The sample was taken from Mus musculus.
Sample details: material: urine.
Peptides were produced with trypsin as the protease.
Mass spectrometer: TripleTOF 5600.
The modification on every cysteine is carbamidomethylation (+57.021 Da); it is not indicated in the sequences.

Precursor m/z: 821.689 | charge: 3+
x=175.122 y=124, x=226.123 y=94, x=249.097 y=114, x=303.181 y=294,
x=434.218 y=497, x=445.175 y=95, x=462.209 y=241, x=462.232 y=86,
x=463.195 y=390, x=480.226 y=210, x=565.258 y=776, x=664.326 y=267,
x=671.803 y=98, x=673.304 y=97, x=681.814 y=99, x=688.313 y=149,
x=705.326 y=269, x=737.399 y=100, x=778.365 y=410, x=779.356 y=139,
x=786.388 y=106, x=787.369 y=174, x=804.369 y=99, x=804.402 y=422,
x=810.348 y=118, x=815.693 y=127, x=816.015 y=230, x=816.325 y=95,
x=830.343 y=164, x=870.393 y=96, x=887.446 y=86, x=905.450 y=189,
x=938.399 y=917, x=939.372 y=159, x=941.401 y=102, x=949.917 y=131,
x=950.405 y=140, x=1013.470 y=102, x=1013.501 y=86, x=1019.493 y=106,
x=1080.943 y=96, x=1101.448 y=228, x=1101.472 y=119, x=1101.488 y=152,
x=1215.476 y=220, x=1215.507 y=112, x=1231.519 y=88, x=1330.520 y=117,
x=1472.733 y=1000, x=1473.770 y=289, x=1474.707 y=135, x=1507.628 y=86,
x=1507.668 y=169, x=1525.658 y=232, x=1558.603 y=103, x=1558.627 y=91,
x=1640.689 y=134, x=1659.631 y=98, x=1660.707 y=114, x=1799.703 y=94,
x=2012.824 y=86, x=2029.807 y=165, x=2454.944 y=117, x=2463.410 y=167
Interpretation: QHVDPQVTGGNDNYCNVMMQR, 0.99
Theoretical neutral mass: 2462.0525 Da; Matched intensity: 63%; Backbone bonds with an ion: 15 of 20; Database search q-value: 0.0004; Protein's organism: Mus musculus; Order taken from the database: Q1-D4, P5-Q6
Matched peaks:
x=175.122 y=124 <y1>, x=226.123 y=94 <?>, x=249.097 y=114 <b2-NH3>, x=303.181 y=294 <y2>,
x=434.218 y=497 <y3>, x=445.175 y=95 <?>, x=462.209 y=241 <b4-H2O>, x=462.232 y=86 <?>,
x=463.195 y=390 <b4-NH3>, x=480.226 y=210 <b4>, x=565.258 y=776 <y4>, x=664.326 y=267 <y5>,
x=671.803 y=98 <?>, x=673.304 y=97 <b13-NH3²⁺>, x=681.814 y=99 <b13²⁺>, x=688.313 y=149 <b6-NH3>,
x=705.326 y=269 <b6>, x=737.399 y=100 <?>, x=778.365 y=410 <y6>, x=779.356 y=139 <?>,
x=786.388 y=106 <b7-H2O>, x=787.369 y=174 <b7-NH3>, x=804.369 y=99 <?>, x=804.402 y=422 <b7>,
x=810.348 y=118 <?>, x=815.693 y=127 <precursor-H2O³⁺>, x=816.015 y=230 <precursor-NH3³⁺>, x=816.325 y=95 <?>,
x=830.343 y=164 <y14²⁺>, x=870.393 y=96 <?>, x=887.446 y=86 <b8-H2O>, x=905.450 y=189 <b8>,
x=938.399 y=917 <y7>, x=939.372 y=159 <?>, x=941.401 y=102 <b17-NH3²⁺>, x=949.917 y=131 <b17²⁺>,
x=950.405 y=140 <?>, x=1013.470 y=102 <?>, x=1013.501 y=86 <?>, x=1019.493 y=106 <b10>,
x=1080.943 y=96 <b19²⁺>, x=1101.448 y=228 <?>, x=1101.472 y=119 <y8>, x=1101.488 y=152 <?>,
x=1215.476 y=220 <?>, x=1215.507 y=112 <y9>, x=1231.519 y=88 <b12-NH3>, x=1330.520 y=117 <y10>,
x=1472.733 y=1000 <?>, x=1473.770 y=289 <?>, x=1474.707 y=135 <?>, x=1507.628 y=86 <?>,
x=1507.668 y=169 <b14-H2O>, x=1525.658 y=232 <b14>, x=1558.603 y=103 <?>, x=1558.627 y=91 <y13>,
x=1640.689 y=134 <?>, x=1659.631 y=98 <?>, x=1660.707 y=114 <?>, x=1799.703 y=94 <?>,
x=2012.824 y=86 <b18-NH3>, x=2029.807 y=165 <?>, x=2454.944 y=117 <?>, x=2463.410 y=167 <?>